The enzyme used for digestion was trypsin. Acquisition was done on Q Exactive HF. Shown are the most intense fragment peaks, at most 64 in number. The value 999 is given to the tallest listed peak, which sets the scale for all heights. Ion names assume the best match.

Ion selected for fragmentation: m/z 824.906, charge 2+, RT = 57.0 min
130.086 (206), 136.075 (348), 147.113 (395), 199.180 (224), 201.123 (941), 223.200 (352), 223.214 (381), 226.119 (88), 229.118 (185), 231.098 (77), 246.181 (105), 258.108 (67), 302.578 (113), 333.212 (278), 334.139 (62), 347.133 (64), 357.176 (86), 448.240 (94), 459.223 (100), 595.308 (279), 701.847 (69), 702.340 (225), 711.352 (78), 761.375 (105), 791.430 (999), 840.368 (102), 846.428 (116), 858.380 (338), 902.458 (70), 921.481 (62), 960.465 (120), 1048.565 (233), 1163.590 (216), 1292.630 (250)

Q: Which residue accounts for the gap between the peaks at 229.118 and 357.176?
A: Gap of 128.058 observed, consistent with residue mass 128.059 for glutamine (Q).

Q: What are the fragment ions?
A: 130.086 (y1-NH3), 147.113 (y1), 201.123 (a2), 229.118 (b2), 246.181 (y2), 258.108 (internal QE), 333.212 (y3), 357.176 (b3), 448.240 (y4), 459.223 (internal PVFD), 595.308 (y5), 701.847 (y12-H2O++), 702.340 (y12-NH3++), 791.430 (y7), 840.368 (b7-H2O), 858.380 (b7), 902.458 (y8-H2O), 1048.565 (y9), 1163.590 (y10), 1292.630 (y11)

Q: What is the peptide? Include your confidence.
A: DLQEDKEPVFDSVK
Assignment confidence: 0.99